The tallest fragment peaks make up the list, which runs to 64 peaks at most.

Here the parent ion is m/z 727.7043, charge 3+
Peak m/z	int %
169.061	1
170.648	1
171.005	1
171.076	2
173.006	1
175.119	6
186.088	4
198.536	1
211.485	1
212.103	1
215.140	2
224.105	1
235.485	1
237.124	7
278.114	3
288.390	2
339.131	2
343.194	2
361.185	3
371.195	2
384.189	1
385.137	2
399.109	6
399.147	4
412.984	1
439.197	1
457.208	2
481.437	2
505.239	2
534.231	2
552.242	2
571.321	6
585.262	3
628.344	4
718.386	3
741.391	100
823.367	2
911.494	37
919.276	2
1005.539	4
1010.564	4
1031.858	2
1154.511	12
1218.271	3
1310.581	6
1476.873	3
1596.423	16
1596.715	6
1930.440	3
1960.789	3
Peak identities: none made
Best match: none found

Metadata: The origin of the sample is Schistosoma mansoni. Recorded for this sample: material: esophageal fragment; time: adult, 45 days after mouse infection. Digestion: trypsin.